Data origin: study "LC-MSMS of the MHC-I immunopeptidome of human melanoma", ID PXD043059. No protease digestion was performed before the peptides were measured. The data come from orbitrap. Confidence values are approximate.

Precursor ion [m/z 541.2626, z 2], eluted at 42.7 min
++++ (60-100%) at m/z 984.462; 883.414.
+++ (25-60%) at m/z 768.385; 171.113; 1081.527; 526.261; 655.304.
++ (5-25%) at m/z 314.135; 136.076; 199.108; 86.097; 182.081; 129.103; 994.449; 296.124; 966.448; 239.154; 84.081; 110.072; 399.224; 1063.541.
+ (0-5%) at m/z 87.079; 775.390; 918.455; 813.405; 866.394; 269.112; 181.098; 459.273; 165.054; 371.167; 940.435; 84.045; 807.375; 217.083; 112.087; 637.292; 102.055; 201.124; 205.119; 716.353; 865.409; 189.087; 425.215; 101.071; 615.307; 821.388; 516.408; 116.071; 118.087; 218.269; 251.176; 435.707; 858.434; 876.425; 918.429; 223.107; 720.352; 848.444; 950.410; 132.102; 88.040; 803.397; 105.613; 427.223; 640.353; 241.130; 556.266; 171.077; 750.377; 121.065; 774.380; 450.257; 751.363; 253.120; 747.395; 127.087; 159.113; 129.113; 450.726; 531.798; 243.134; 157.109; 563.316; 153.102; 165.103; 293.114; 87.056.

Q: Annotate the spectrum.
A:
m/z 182.081: y1 +Y
m/z 269.112: y2 +S
m/z 425.215: y3 +R
m/z 526.261: y4 +T
m/z 655.304: y5 +E
m/z 768.385: y6 +L
m/z 883.414: y7 +D
m/z 984.462: y8 +T
m/z 199.108: b2 +PT
m/z 314.135: b3 +D
m/z 427.223: b4 +L
m/z 556.266: b5 +E
m/z 813.405: b7 +TR
m/z 450.726: b8^2 +S
m/z 637.292: y5-18
m/z 750.377: y6-18
m/z 751.363: y6-17
m/z 865.409: y7-18
m/z 866.394: y7-17
m/z 966.448: y8-18
m/z 181.098: b2-18
m/z 296.124: b3-18
m/z 171.113: a2
m/z 399.224: a4
m/z 189.087: internal TD-28
m/z 217.083: internal TD
m/z 243.134: internal LE
m/z 84.045: Imm-E-18
m/z 86.097: Imm-L/I
m/z 88.040: Imm-D
m/z 102.055: Imm-E
m/z 112.087: Imm-R-17
m/z 129.113: Imm-R
m/z 136.076: Imm-Y

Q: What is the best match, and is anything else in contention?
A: PTDLETRSY (high)

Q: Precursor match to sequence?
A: Against the calculated m/z of 541.2617, the error is +1.7 ppm.

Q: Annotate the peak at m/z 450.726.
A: m/z 450.726 is identified as b8^2, representing the first 8 residues (PTDLETRS), charge 2+.

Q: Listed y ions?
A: y1, y2, y3, y4, y5, y6, y7 and y8.